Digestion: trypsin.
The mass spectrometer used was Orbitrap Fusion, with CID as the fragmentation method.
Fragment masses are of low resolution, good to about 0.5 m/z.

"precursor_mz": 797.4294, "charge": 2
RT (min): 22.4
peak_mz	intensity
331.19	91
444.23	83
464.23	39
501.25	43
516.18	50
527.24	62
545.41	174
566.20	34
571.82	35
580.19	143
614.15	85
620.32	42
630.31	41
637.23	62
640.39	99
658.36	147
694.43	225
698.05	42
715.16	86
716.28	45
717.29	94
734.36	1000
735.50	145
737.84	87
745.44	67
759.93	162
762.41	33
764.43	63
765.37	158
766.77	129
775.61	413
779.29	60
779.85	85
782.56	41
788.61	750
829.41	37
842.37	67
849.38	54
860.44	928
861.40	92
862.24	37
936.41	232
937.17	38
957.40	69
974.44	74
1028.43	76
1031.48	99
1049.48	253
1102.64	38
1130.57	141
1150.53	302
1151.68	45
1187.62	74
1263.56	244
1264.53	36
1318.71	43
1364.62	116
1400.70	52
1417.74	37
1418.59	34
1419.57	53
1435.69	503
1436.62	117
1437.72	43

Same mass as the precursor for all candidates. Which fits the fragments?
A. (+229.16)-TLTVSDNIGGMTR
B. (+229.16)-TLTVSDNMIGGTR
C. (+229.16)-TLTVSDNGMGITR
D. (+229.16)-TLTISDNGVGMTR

The peptide is (+229.16)-TLTISDNGVGMTR (D).

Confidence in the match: 0.99
Peak identities:
m/z 464.23: y4
m/z 620.32: y6
m/z 734.36: y7
m/z 849.38: y8
m/z 936.41: y9
m/z 1049.48: y10
m/z 1150.53: y11
m/z 1263.56: y12
m/z 331.19: b1
m/z 444.23: b2
m/z 545.41: b3
m/z 658.36: b4
m/z 745.44: b5
m/z 860.44: b6
m/z 974.44: b7
m/z 1031.48: b8
m/z 1130.57: b9
m/z 1187.62: b10
m/z 1318.71: b11
m/z 1419.57: b12
m/z 717.29: y7-NH3
m/z 527.24: b3-H2O
m/z 640.39: b4-H2O
m/z 842.37: b6-H2O
m/z 957.40: b7-NH3
m/z 1102.64: a9
m/z 788.61: precursor-H2O^2
m/z 735.50: y7 M+1
m/z 861.40: b6 M+1
m/z 1151.68: y11 M+1
m/z 1264.53: y12 M+1